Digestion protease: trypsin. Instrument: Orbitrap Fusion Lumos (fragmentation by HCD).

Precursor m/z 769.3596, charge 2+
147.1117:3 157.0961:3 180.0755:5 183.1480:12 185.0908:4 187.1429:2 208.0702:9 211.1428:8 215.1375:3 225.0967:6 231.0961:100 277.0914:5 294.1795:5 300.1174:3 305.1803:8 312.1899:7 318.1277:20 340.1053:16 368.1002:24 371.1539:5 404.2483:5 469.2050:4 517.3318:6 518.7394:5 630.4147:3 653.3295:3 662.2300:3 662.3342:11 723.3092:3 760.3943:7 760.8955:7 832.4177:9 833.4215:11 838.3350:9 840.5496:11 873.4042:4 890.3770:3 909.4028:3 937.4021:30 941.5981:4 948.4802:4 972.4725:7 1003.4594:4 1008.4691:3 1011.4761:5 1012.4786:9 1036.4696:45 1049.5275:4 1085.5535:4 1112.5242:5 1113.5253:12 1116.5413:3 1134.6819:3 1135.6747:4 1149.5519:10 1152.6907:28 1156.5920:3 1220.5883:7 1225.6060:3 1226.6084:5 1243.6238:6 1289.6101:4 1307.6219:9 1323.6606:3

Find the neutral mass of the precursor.
Neutral mass: 1536.705 Da; formula: (m/z − 1.00728) × 2.

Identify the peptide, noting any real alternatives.
KGEM[+15.9949]NFDVVIASPD
Match confidence: high, 99%

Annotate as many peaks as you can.
| m/z | ion |
|---|---|
| 231.0961 | y2 |
| 1036.4696 | b9 |
| 937.4021 | b8 |
| 318.1277 | y3 |
| 1149.5519 | b10 |
| 1307.6219 | b12 |
| 838.3350 | b7 |
| 972.4725 | b9-CH4SO |
| 1220.5883 | b11 |
| 1243.6238 | b12-CH4SO |
| 371.1539 | y4-H2O |
| 518.7394 | b9²⁺ |
| 1085.5535 | b10-CH4SO |
| 469.2050 | b8²⁺ |
| 185.0908 | SP internal |
| 873.4042 | b8-CH4SO |
| 1289.6101 | b12-H2O |
| 300.1174 | y3-H2O |
| 909.4028 | a8 |
| 1156.5920 | b11-CH4SO |
| 1008.4691 | a9 |
| 157.0961 | SP-CO internal |
| 723.3092 | b6 |

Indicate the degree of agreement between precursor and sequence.
Theoretical m/z = 769.3638, thus error = -5.4 ppm.

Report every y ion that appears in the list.
y2 and y3.

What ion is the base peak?
m/z 231.0961, ion y2, the last 2 residues (PD), charge 1+.